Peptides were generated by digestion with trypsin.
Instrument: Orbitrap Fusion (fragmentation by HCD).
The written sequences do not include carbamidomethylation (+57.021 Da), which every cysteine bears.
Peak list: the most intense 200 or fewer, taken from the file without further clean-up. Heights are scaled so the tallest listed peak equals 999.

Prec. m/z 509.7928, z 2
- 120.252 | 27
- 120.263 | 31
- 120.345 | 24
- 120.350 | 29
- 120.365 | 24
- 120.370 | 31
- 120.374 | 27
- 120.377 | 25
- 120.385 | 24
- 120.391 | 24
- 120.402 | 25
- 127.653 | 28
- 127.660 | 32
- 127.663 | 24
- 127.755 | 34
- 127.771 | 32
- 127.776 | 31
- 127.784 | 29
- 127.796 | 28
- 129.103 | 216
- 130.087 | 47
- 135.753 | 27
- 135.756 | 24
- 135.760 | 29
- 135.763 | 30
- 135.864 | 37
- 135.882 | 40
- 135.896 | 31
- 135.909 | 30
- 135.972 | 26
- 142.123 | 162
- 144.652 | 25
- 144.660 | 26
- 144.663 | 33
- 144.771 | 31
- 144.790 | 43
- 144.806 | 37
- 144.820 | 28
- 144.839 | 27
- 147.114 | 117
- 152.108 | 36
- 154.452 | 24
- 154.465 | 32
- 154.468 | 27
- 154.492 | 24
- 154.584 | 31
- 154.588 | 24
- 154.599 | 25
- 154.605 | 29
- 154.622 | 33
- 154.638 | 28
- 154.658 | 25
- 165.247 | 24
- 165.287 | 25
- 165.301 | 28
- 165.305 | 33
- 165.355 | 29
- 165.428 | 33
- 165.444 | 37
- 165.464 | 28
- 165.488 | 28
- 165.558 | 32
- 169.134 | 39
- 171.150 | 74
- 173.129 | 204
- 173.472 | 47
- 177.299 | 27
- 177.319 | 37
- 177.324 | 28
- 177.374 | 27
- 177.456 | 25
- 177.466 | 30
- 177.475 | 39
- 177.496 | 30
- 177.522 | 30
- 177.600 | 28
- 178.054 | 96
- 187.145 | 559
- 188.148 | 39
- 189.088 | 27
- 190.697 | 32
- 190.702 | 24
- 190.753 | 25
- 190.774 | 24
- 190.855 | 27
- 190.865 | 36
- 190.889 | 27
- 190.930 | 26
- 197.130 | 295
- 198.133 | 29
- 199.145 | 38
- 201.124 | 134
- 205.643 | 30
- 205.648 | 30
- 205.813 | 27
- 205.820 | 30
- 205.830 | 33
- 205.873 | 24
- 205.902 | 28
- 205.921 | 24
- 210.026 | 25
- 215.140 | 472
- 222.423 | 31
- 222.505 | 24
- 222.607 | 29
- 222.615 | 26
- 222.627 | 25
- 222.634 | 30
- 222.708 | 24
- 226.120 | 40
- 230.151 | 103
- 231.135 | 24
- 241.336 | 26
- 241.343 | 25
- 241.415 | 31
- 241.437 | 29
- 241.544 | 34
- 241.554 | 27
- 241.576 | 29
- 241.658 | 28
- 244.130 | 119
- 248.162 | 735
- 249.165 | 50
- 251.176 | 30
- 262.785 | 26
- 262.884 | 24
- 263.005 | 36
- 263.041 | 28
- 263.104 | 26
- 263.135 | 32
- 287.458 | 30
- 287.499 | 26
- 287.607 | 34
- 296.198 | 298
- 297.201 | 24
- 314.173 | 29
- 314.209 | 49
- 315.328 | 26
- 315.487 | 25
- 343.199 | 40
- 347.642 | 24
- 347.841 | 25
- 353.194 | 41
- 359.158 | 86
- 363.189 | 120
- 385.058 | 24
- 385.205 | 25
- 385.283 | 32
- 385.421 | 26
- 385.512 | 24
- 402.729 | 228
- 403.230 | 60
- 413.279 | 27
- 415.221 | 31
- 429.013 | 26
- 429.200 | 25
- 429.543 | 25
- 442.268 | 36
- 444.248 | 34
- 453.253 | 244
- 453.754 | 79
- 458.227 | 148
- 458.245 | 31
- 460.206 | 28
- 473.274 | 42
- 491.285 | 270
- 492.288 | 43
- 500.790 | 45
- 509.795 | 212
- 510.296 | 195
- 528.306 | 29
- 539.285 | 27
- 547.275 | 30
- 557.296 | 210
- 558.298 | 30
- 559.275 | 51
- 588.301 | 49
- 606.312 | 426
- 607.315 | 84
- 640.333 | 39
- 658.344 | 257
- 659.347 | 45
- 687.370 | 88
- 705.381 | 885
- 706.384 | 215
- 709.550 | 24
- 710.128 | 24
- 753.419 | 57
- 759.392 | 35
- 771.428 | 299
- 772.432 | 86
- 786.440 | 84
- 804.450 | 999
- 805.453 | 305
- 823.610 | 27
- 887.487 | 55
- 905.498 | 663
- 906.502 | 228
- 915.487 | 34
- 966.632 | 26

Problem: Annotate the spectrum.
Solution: 147.114 is y_1 | 248.162 is y_2 | 363.189 is y_3 | 491.285 is y_4 | 606.312 is y_5 | 705.381 is y_6 | 353.194 is y_6^2 | 804.450 is y_7 | 402.729 is y_7^2 | 905.498 is y_8 | 453.253 is y_8^2 | 215.140 is b_2 | 314.209 is b_3 | 413.279 is b_4 | 528.306 is b_5 | 771.428 is b_7 | 129.103 is y_1-18 | 130.087 is y_1-17 | 230.151 is y_2-18 | 231.135 is y_2-17 | 473.274 is y_4-18 | 588.301 is y_5-18 | 687.370 is y_6-18 | 786.440 is y_7-18 | 887.487 is y_8-18 | 444.248 is y_8-18^2 | 197.130 is b_2-18 | 296.198 is b_3-18 | 753.419 is b_7-18 | 187.145 is a_2 | 385.283 is a_4 | 500.790 is precursor-18^2 | 509.795 is precursor^2 | 171.150 is int. VV-28 | 173.129 is int. TV-28 | 199.145 is int. VV | 201.124 is int. TV | 244.130 is int. DK | 314.173 is int. VVD | 343.199 is int. VDK | 359.158 is int. DKD | 415.221 is int. TVVD | 442.268 is int. VVDK | 458.227 is int. VDKD | 460.206 is int. DKDT | 188.148 is a_2 13C | 198.133 is b_2-18 13C | 249.165 is y_2 13C | 297.201 is b_3-18 13C | 403.230 is y_7^2 13C | 453.754 is y_8^2 13C | 492.288 is y_4 13C | 510.296 is precursor^2 13C | 607.315 is y_5 13C | 706.384 is y_6 13C | 772.432 is b_7 13C | 805.453 is y_7 13C | 906.502 is y_8 13C

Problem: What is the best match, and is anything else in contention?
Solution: ITVVDKDTK (0.99)

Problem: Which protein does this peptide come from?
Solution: Putative membrane protein (KsCSTR_41540, Q1PXM7, Kuenenia stuttgartiensis), residues 508 to 516.

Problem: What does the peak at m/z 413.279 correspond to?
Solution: The ion at m/z 413.279 is b_4, corresponding to the first 4 residues (ITVV), charge 1+.